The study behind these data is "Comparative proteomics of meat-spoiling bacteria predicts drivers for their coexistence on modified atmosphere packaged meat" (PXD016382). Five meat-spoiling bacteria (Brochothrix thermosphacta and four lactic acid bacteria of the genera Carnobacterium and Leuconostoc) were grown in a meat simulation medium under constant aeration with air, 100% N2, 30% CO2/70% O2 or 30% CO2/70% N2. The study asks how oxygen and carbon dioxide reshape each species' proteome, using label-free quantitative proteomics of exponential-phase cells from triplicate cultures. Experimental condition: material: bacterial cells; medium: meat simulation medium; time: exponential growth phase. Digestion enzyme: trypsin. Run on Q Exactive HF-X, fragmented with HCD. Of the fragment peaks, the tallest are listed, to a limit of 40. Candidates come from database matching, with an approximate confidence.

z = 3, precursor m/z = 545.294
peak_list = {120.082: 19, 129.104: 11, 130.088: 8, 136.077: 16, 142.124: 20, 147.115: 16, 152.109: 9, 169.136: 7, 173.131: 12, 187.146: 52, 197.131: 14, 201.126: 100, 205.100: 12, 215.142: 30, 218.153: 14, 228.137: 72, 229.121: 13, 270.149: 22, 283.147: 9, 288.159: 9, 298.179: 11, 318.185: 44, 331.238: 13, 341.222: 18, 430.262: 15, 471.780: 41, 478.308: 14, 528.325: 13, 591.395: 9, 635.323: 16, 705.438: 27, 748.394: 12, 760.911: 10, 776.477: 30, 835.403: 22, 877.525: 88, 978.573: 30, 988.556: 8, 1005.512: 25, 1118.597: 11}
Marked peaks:
201.126 a2
1005.512 y9
835.403 y7
136.077 immonium Y
147.115 y1
229.121 b2
129.104 y1-H2O
1118.597 y10
288.159 a3
130.088 y1-NH3
Likeliest peptide: DISTVLGISYTHAEK - 0.90
Bonds covered: 5 of 14; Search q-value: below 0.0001; Observed mass: 1632.860 Da